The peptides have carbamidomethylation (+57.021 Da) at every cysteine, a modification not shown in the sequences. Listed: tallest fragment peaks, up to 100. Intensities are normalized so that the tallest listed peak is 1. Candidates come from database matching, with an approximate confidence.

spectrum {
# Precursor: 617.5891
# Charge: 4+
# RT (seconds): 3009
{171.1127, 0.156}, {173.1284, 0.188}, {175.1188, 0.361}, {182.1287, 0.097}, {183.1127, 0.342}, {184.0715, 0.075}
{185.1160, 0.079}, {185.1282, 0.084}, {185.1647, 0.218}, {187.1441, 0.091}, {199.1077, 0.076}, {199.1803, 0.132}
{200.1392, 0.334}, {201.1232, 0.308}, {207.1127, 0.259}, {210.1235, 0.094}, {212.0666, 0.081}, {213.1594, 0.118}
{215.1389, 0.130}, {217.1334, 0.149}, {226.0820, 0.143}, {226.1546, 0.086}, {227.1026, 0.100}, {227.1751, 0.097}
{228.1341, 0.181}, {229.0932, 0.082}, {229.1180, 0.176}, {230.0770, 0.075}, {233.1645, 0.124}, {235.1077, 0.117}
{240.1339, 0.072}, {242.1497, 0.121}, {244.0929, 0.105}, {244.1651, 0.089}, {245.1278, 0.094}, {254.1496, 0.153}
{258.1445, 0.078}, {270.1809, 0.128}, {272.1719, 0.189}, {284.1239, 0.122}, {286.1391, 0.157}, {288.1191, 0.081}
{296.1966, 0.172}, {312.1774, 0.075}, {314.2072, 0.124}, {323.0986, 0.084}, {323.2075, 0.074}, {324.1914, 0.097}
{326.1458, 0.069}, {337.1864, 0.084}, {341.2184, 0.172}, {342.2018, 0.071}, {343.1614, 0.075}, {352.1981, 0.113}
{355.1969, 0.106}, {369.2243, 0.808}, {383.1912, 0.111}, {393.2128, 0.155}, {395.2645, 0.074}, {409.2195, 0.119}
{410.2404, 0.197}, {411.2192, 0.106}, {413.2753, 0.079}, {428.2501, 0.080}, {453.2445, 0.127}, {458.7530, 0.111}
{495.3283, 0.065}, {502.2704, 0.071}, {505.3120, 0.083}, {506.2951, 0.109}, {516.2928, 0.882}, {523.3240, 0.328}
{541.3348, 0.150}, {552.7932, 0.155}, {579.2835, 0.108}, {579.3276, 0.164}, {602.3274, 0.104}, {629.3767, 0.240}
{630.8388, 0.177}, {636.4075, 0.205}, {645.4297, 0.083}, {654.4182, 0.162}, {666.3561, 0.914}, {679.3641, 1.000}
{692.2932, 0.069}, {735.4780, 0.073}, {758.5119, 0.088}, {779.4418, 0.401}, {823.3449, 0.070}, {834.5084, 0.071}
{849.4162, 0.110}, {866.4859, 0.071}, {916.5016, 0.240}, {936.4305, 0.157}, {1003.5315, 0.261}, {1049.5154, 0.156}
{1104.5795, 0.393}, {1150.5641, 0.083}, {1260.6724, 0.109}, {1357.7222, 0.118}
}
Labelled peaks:
mz,ion
175.1188,y1 +R
409.2195,y3 +FS
579.3276,y5 +GL
666.3561,y6 +S
779.4418,y7 +I
916.5016,y8 +H
458.7530,y8^2
1003.5315,y9 +S
502.2704,y9^2
1104.5795,y10 +T
552.7932,y10^2
602.3274,y11^2 +V
1260.6724,y12 +G
630.8388,y12^2
1357.7222,y13 +P
679.3641,y13^2
453.2445,y13^3
228.1341,b2 +QV
341.2184,b3 +L
428.2501,b4 +S
541.3348,b5 +L
654.4182,b6 +L
245.1278,y2-NH3
849.4162,y16-NH3^2
210.1235,b2-H2O
323.2075,b3-H2O
324.1914,b3-NH3
410.2404,b4-H2O
411.2192,b4-NH3
523.3240,b5-H2O
636.4075,b6-H2O
735.4780,b7-H2O
200.1392,a2
171.1127,internal-GL
173.1284,internal-LS-CO
183.1127,internal-LS-H2O
185.1647,internal-VL-CO
199.1803,internal-LL-CO
201.1232,internal-LS
207.1127,internal-FS-CO
213.1594,internal-VL
226.0820,internal-EN-H2O
227.1751,internal-LL
229.0932,internal-NN
229.1180,internal-VE
235.1077,internal-FS
240.1339,internal-GVT-H2O
244.0929,internal-EN
254.1496,internal-PGV
258.1445,internal-GVT
296.1966,internal-LSL-H2O
314.2072,internal-LSL
326.1458,internal-NNP
342.2018,internal-LVE
343.1614,internal-VEN
355.1969,internal-PGVT
413.2753,internal-VLSL
Matches: {"QVLSLLVENNPGVTSHISGLFSR": 0.99}
PTMs: none; Explained intensity: 64%; Cleavages seen: 16 of 22; Protein: Acetolactate synthase small subunit (ilvN, C7GFH2); Residues: 4-26; Neutral mass: 2466.327 Da; Order not shown by the fragments: Q1-V2, V7-N10, G19-L20, F21-S22

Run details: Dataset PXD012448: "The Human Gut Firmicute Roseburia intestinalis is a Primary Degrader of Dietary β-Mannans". The origin of the sample is Roseburia intestinalis L1-82. Mid-exponential cultures; bead-beating lysis, TCA precipitation, SDS-PAGE cut into five slices, in-gel tryptic digestion, C18 ZipTip desalting; nanoLC-MS/MS on Q Exactive; MaxQuant label-free quantification. The sample: strain: L1-82; genome: PRJNA30005; medium: YCFA with 0.5% glucose; time: mid-exponential phase. Enzyme used for proteolysis: trypsin. The peptide ions were fragmented by HCD; the mass spectrometer was Q Exactive.